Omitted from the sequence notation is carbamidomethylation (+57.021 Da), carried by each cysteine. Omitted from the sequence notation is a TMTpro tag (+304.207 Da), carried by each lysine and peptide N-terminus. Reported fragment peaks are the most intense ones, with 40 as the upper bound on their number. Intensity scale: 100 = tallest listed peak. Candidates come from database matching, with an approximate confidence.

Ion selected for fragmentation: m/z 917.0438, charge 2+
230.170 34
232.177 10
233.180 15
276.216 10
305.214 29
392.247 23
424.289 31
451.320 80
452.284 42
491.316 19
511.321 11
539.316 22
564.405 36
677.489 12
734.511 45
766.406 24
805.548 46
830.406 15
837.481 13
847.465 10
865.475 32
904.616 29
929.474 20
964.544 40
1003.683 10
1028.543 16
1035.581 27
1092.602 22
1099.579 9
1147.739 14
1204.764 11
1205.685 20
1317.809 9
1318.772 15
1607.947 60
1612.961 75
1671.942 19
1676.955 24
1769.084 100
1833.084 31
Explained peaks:
451.320 y1
805.548 y5
734.511 y4
452.284 b1
964.544 b7-CH4SO
564.405 y2
865.475 b6-CH4SO
1833.084 precursor
424.289 a1
305.214 tag ion
904.616 y6
1035.581 b8-CH4SO
766.406 b5-CH4SO
539.316 b2
1092.602 b9-CH4SO
929.474 b6
1205.685 b10-CH4SO
1028.543 b7
1318.772 b11-CH4SO
830.406 b5
1147.739 y9
677.489 y3
511.321 a2
1003.683 y7
1317.809 y11-CH4SO
1099.579 b8
Peptide matches:
#1 FSM(+15.99)GSVVAGLLK (very high)
Molecular formula: C71[13C]14H143N15[15N]4O22S | Monoisotopic mass: 1832.0727 Da | Error: +0.2 ppm | Intensity explained: 62% | Bond coverage: 10 of 11 | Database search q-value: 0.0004 | Precursor neutral mass: 1832.073 Da | Residues whose order the peaks leave open: G4-S5

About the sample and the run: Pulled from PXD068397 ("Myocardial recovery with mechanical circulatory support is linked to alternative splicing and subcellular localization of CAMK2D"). Sample organism: Homo sapiens. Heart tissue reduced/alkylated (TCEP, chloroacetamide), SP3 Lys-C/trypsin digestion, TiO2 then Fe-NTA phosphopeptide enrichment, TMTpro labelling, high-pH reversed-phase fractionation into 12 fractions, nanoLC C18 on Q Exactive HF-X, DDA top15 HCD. Digestion protease: trypsin. Instrument | Q Exactive HF-X. The software merged each recognised isotope cluster into one peak at charge 1.